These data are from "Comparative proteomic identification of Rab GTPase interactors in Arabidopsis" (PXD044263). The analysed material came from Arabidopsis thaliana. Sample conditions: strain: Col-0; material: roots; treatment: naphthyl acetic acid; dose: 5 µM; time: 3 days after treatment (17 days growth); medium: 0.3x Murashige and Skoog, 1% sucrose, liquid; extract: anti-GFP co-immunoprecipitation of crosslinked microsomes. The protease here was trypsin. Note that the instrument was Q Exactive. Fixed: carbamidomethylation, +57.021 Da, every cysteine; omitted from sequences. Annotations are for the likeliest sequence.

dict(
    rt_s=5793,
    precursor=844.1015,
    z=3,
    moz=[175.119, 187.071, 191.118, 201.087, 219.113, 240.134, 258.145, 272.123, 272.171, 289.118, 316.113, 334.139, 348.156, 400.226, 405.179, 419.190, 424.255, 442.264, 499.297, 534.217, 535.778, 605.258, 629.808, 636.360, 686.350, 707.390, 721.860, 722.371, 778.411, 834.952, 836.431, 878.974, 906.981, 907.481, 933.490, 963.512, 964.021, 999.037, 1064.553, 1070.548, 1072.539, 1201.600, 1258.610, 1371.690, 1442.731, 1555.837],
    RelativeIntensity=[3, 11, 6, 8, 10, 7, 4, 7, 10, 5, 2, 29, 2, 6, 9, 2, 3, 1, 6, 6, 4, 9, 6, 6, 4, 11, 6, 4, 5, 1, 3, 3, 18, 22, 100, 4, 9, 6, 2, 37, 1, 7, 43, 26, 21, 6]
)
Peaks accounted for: y1 +R (175.119), y2 +P (272.171), y3 +Q (400.226), y4 +V (499.297), y5 +H (636.360), y6 +A (707.390), y7 +E (836.431), y8 +P (933.490), y9 +H (1070.548), y9^2+ (535.778), y10 +M (1201.600), y11 +G (1258.610), y11^2+ (629.808), y12 +L (1371.690), y12^2+ (686.350), y13 +A (1442.731), y13^2+ (721.860), y14^2+ +L (778.411), y15^2+ +L (834.952), y17^2+ +GS (906.981), y18^2+ +L (963.512), y19^2+ +A (999.037), b2 +DA (187.071), b3 +F (334.139), b4 +A (405.179), b5 +E (534.217), b6 +A (605.258), internal AF-28 (191.118), internal AE (201.087), internal AF (219.113), internal LGS-18 (240.134), internal LGS (258.145), internal AEA (272.123), internal FAE (348.156), internal AFAE (419.190), y17^2+ M+1 (907.481)
Call: DAFAEALGSLLALGMHPEAHVQPR (99%)
Modifications: none | Molecular formula: C112H176N32O33S | Monoisotopic mass: 2529.2798 Da | Error: +1.1 ppm | Bond coverage: 21 of 23 | Measured neutral mass: 2529.283 Da | Stretches of unproven order: D1-A2, G8-S9